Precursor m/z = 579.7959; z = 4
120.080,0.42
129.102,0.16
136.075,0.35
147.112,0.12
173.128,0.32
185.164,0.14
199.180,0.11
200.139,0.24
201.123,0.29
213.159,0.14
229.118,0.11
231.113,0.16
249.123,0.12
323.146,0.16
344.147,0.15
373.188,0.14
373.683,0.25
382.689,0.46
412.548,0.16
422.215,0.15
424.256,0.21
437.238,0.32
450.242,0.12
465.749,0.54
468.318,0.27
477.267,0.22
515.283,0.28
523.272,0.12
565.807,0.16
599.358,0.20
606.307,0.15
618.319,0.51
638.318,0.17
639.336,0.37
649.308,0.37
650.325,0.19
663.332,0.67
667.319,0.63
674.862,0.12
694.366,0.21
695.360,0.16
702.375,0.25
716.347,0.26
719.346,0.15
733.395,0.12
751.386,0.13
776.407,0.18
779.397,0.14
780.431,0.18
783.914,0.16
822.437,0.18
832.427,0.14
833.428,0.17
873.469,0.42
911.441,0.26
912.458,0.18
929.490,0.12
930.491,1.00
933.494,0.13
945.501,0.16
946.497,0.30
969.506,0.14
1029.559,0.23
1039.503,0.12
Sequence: GQHVTGSPFQFTVGPLGEGGAHK[Label:13C(6)15N(2)]
Conf.: firm, 99%
Monoisotopic mass: 2315.1538 Da | Matched intensity: 55% | Bonds covered: 13 of 22 | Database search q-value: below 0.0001 | Observed mass: 2315.154 Da | Residues the ladder does not order: G1-H3, T5-S7, P15-L16, G19-K23
Ions assigned: 477.267 y5, 606.307 y6 +E, 663.332 y7 +G, 873.469 y9 +PL, 437.238 y9²⁺, 930.491 y10 +G, 465.749 y10²⁺, 1029.559 y11 +V, 515.283 y11²⁺, 565.807 y12²⁺ +T, 639.336 y13²⁺ +F, 323.146 b3 +GQH, 422.215 b4 +V, 667.319 b7 +TGS, 382.689 b8²⁺ +P, 911.441 b9 +F, 1039.503 b10 +Q, 694.366 y14-H2O²⁺, 649.308 b7-H2O, 373.683 b8-H2O²⁺, 173.128 internal-VT-CO, 201.123 internal-VT, 231.113 internal-FT-H2O, 249.123 internal-FT, 373.188 internal-PFQ, 120.080 F immonium

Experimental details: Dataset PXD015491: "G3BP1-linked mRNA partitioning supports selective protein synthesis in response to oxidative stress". The biological material was derived from Homo sapiens. Sample details: strain: PC-3; material: cells; extract: streptavidin pull-down of APEX-biotinylated proteins; silac mix: light empty-vector APEX control and heavy APEX-G3BP1. The proteins underwent trypsin digestion. Instrument: Orbitrap Fusion Lumos (fragmentation by HCD).